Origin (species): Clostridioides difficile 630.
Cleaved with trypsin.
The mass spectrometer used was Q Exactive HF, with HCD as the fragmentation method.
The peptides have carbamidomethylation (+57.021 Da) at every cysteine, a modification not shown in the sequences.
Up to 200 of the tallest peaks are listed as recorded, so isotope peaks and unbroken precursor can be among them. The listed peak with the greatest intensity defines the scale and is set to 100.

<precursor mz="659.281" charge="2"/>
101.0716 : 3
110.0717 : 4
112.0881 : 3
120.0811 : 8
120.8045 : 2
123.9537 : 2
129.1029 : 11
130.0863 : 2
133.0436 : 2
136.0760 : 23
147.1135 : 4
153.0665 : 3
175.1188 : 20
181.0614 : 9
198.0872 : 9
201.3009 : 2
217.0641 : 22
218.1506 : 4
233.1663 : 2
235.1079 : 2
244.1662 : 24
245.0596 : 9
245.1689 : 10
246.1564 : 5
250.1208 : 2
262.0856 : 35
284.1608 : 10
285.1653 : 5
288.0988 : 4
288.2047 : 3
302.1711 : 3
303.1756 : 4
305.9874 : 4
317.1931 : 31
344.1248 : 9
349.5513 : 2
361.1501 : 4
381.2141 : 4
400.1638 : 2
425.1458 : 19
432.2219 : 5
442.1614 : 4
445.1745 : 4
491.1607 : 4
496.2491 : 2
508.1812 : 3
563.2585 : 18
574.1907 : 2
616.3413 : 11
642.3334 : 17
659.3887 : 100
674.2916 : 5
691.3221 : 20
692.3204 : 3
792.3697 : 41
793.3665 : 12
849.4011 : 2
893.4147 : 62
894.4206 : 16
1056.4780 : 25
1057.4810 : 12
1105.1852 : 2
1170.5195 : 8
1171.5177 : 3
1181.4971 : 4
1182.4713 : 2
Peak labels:
m/z 175.1188: y1+ +R
m/z 246.1564: y2+ +A
m/z 317.1931: y3+ +A
m/z 432.2219: y4+ +D
m/z 563.2585: y5+ +M
m/z 691.3221: y6+ +Q
m/z 792.3697: y7+ +T
m/z 893.4147: y8+ +T
m/z 1056.4780: y9+ +Y
m/z 1170.5195: y10+ +N
m/z 262.0856: b2+ +M(+15.99)N
m/z 425.1458: b3+ +Y
m/z 674.2916: y6-NH3+
m/z 198.0872: b2-CH4SO+
m/z 245.0596: b2-NH3+
m/z 361.1501: b3-CH4SO+
m/z 508.1812: b4-H2O+
m/z 101.0716: immonium Q
m/z 112.0881: immonium R-NH3
m/z 136.0760: immonium Y
m/z 692.3204: y6+ iso1
m/z 793.3665: y7+ iso1
m/z 894.4206: y8+ iso1
m/z 1057.4810: y9+ iso1
m/z 1171.5177: y10+ iso1
Sequence: M(+15.99)NYTTQMDAAR (confident)
Formula: C52H84N16O20S2; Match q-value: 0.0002; Source protein: Phosphomethylpyrimidine synthase (thiC, Q186R0); Position in protein: 1-11; Species: Clostridioides difficile; Neutral mass: 1316.547 Da; Order not fixed by the main ion series: none